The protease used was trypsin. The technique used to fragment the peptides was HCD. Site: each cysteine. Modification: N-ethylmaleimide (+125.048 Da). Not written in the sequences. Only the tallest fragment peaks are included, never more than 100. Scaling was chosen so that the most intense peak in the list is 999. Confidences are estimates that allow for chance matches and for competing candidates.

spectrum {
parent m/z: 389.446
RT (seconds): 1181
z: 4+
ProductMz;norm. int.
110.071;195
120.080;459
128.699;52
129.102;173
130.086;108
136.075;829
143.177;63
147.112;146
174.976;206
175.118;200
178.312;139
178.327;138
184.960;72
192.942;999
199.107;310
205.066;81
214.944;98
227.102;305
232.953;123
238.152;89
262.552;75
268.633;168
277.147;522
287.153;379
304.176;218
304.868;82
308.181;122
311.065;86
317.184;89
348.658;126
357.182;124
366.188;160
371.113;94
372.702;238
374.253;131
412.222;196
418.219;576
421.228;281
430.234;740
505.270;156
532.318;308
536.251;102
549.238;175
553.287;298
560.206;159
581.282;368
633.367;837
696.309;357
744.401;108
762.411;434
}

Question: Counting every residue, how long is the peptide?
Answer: Peptide length = 13 residues.

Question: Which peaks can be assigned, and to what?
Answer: 147.112 [y1 +K] | 374.253 [y3 +AR] | 238.152 [y4²⁺ +T] | 532.318 [y5 +G] | 633.367 [y6 +T] | 317.184 [y6²⁺] | 762.411 [y7 +E] | 430.234 [y8²⁺ +P] | 304.176 [b2 +FR] | 418.219 [b3 +N] | 581.282 [b4 +Y] | 696.309 [b5 +D] | 348.658 [b5²⁺] | 129.102 [y1-H2O] | 130.086 [y1-NH3] | 308.181 [y6-H2O²⁺] | 744.401 [y7-H2O] | 372.702 [y7-H2O²⁺] | 421.228 [y8-H2O²⁺] | 553.287 [a4] | 199.107 [internal-PE-CO] | 227.102 [internal-PE] | 549.238 [internal-RNYD] | 120.080 [Imm-F] | 136.075 [Imm-Y]

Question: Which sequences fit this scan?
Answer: FRNYDPETGTARK [0.99]